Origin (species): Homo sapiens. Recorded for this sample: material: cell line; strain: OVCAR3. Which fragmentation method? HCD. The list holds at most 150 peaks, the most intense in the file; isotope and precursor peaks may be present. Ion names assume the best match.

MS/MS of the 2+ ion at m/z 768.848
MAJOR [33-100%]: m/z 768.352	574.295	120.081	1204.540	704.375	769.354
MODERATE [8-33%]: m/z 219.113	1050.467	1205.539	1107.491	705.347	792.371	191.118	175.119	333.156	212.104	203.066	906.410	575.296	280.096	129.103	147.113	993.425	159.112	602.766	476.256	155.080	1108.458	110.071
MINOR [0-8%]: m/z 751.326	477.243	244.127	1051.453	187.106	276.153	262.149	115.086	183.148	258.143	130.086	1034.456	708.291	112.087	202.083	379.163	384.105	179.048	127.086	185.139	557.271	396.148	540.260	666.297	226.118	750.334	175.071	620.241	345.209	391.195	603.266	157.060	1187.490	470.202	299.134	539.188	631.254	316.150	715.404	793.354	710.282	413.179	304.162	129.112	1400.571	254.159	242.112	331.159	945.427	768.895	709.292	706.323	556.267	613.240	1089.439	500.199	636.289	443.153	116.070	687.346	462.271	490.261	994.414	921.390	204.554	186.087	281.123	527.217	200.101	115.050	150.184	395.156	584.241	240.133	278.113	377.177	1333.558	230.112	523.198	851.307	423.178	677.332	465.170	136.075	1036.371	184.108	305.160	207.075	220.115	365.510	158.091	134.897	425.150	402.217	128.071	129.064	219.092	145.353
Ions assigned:
175.119,y1 +R
262.149,y2 +S
477.243,y4 +SQ
574.295,y5 +P
792.371,y7 +SM
906.410,y8 +N
1050.467,y10 +GS
1107.491,y11 +G
1204.540,y12 +P
602.766,y12++
219.113,b2 +FA
333.156,b3 +N
158.091,y1-NH3
557.271,y5-NH3
413.179,b4-NH3
470.202,b5-NH3
191.118,a2
305.160,a3
115.050,int. GG
127.086,int. PG-CO
155.080,int. PG
184.108,int. NP-CO
186.087,int. AN
202.083,int. SN
212.104,int. NP
299.134,int. PGGS
112.087,immonium R-NH3
120.081,immonium F
129.112,immonium R
220.115,b2 M+1
575.296,y5 M+1
603.266,y12++ M+1
1205.539,y12 M+1
Suggested sequence: FANPGGSNSMPSQSR (99%)
PTMs: none | Chemical formula: C62H97N21O23S | Calculated mass: 1535.6787 Da | Bonds covered: 10 of 14 | From protein: Protein Smaug homolog 2 (SAMD4B, Q5PRF9) | Residues: 620-634 | Organism: Homo sapiens | Precursor neutral mass: 1535.681 Da | Residues the ladder does not order: F1-A2, G6-S7, S9-M10, S12-Q13